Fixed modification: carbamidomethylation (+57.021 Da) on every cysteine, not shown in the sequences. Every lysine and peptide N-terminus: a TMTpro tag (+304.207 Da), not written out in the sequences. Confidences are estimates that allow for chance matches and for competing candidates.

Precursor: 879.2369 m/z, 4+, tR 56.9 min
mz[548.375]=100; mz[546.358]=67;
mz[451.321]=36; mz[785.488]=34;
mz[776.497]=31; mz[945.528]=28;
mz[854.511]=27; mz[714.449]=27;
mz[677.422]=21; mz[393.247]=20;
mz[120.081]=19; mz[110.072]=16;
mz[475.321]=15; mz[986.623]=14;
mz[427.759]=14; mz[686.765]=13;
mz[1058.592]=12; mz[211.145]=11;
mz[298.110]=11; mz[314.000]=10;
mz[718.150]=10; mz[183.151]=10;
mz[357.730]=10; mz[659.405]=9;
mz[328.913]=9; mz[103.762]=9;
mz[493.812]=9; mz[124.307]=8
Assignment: GLAPAACLITSPWTEGAVGGAENPIVEPK 90%
Molecular formula: C145[13C]14H255N35[15N]4O47S
Bonds covered: 10 of 28
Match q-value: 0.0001
Precursor neutral mass: 3512.918 Da
Peak assignments:
y_1+	451.321
y_2+	548.375
y_3+	677.422
y_6+	986.623
y_6++	493.812
b_2+	475.321
b_3+	546.358
b_5+	714.449
b_6+	785.488
b_7+	945.528
b_8+	1058.592
y_3-H2O+	659.405
internal PI-CO	183.151
internal PI	211.145

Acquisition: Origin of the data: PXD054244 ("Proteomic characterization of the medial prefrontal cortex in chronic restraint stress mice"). Sample source (organism): Mus musculus. The sample: material: medial prefrontal cortex. Peptides were generated by digestion with trypsin. Recorded on Orbitrap Fusion Lumos.